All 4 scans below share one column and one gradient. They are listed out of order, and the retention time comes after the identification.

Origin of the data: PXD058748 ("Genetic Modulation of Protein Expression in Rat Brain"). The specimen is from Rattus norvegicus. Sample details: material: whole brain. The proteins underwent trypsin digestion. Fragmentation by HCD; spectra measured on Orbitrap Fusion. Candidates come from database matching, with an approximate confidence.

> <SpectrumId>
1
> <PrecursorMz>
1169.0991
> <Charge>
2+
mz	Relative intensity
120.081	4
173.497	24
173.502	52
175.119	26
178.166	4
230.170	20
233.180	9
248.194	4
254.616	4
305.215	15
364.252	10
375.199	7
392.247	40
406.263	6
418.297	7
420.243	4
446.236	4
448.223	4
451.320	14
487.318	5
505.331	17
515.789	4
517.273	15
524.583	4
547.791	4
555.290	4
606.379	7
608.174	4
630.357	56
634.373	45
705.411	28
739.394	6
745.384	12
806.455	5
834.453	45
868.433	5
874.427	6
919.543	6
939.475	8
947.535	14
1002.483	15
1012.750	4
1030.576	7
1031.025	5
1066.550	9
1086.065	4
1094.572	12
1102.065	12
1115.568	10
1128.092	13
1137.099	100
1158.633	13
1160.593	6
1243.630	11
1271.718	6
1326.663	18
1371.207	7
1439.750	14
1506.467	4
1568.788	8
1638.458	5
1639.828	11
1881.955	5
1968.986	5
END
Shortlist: {"[TMTpro]-SLEAELM[Oxidation]QLQEDLAAAER": "99%"}
Peak annotations:
175.119: y1
305.215: whole tag
364.252: a1
375.199: y3
392.247: b1
446.236: y4
487.318: b2-H2O
505.331: b2
517.273: y5
606.379: a3
630.357: y6
634.373: b3
705.411: b4
745.384: y7
806.455: a5
834.453: b5
874.427: y8
919.543: a6
947.535: b6
1002.483: y9
1030.576: b7-CH4SO
1094.572: b7
1115.568: y10
1137.099: p-CH4SO 2+
1158.633: b8-CH4SO
1160.593: p-NH3 2+
1243.630: y11
1271.718: b9-CH4SO
1326.663: y12-CH4SO
1439.750: y13-CH4SO
1568.788: y14-CH4SO
1639.828: y15-CH4SO
1881.955: y17-CH4SO
Elution time: 97.7 minutes

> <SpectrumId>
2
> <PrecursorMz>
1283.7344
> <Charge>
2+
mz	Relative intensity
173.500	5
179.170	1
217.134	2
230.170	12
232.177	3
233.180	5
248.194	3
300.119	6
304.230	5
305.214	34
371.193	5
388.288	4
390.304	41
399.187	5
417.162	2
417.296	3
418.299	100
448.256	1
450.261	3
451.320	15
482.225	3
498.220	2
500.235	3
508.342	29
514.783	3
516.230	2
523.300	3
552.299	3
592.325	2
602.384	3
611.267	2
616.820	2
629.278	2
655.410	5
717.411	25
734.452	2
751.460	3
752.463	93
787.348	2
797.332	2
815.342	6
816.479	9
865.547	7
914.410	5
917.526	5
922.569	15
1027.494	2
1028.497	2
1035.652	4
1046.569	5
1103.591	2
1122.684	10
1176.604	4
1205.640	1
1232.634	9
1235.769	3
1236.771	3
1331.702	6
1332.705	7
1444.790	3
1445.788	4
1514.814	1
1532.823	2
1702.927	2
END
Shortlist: {"[TMTpro]-LPSDVTEGEVISLGLPFGK[TMTpro]": "99%"}
Peak annotations:
300.119: internal PSD
305.214: whole tag
390.304: a1
399.187: internal PSDV
417.162: internal TEGE
418.299: b1
451.320: y1
500.235: internal PSDVT
508.342: y2
602.384: b3
629.278: internal PSDVTE
655.410: y3
717.411: b4
734.452: y4-H2O
752.463: y4
816.479: b5
865.547: y5
917.526: b6
922.569: y6
1035.652: y7
1046.569: b7
1103.591: b8
1122.684: y8
1232.634: b9
1235.769: y9
1236.771: y9 isotope
1331.702: b10
1332.705: b10 isotope
1444.790: b11
1445.788: b11 isotope
Elution time: 95.3 minutes

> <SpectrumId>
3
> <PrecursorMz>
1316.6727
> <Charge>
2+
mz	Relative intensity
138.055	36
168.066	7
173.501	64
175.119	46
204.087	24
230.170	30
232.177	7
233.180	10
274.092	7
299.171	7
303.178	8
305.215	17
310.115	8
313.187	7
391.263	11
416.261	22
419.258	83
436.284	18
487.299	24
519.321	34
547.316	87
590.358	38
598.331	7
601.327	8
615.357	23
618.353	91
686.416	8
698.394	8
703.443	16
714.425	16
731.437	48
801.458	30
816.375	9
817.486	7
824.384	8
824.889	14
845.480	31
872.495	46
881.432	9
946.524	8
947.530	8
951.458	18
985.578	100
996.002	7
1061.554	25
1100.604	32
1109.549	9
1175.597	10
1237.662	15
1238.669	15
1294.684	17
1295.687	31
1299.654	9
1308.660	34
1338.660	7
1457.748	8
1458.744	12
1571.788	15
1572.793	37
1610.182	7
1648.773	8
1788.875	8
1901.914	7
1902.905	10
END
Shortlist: {"[TMTpro]-NQALNTDNYGHDLASVQALQR": "99%"}
Peak annotations:
175.119: y1
299.171: internal ALN
303.178: y2
305.215: whole tag
310.115: internal GHD
313.187: internal QAL
391.263: a1
416.261: y3
419.258: b1
487.299: y4
519.321: a2
547.316: b2
590.358: a3
598.331: y5-NH3
601.327: b3-NH3
615.357: y5
618.353: b3
703.443: a4
714.425: y6
731.437: b4
801.458: y7
817.486: a5
824.384: b12 2+
824.889: b12 2+ isotope
845.480: b5
872.495: y8
946.524: b6
947.530: b6 isotope
951.458: y17 2+
985.578: y9
1061.554: b7
1100.604: y10
1175.597: b8
1237.662: y11
1238.669: y11 isotope
1294.684: y12
1338.660: b9
1457.748: y13
1458.744: y13 isotope
1571.788: y14
1901.914: y17
1902.905: y17 isotope
Elution time: 50.3 minutes

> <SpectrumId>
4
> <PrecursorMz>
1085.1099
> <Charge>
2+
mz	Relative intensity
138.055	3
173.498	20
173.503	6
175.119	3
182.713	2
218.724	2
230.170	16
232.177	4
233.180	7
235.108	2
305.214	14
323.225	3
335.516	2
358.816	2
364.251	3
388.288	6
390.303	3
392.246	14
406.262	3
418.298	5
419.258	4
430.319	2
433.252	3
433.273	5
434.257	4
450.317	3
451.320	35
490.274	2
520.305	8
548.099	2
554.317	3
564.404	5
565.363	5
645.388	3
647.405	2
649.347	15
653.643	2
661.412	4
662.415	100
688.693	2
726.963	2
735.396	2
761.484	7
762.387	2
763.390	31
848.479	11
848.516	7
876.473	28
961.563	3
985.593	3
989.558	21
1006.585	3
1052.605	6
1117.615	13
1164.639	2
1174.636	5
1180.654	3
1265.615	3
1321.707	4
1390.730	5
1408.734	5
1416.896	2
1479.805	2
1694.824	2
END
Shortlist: {"[TMTpro]-SQENILQGFSVPNK[TMTpro]": "99%"}
Peak annotations:
235.108: internal FS
305.214: whole tag
364.251: a1
392.246: b1
451.320: y1
520.305: b2
565.363: y2
645.388: y3-NH3
649.347: b3
662.415: y3
735.396: a4
761.484: y4
763.390: b4
848.479: a5
848.516: y5
876.473: b5
961.563: a6
989.558: b6
1052.605: y7
1117.615: b7
1174.636: b8
1180.654: y8
1321.707: b9
1390.730: b10-H2O
1408.734: b10
Elution time: 73.3 minutes